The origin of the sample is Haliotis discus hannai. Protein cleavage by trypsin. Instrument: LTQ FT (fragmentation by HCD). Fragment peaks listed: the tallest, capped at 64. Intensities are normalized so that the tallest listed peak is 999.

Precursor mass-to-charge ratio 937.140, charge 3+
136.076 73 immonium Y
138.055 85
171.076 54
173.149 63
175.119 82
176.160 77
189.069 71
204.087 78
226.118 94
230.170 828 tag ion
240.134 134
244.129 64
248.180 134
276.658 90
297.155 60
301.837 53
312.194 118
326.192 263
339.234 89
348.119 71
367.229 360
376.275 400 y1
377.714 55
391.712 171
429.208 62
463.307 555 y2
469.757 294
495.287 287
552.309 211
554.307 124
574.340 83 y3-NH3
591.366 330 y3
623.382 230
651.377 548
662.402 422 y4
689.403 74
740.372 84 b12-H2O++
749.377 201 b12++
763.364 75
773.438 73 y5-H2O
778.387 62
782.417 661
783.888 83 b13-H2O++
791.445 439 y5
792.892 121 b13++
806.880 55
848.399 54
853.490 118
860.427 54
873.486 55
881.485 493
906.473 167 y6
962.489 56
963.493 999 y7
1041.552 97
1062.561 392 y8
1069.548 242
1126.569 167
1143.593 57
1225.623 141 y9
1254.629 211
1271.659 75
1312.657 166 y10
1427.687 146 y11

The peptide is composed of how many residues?
It contains 22 residues.

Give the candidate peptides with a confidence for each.
HQGVMVGMGQK[TMT6plex]DSYVGDEAQSK[TMT6plex] (0.99)

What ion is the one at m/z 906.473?
mz=906.473; ion=y6; description=the last 6 residues (DEAQSK), charge 1+

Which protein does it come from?
Actin (Q6U1K1), residues 41 to 62.

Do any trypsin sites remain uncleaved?
1 (after K11).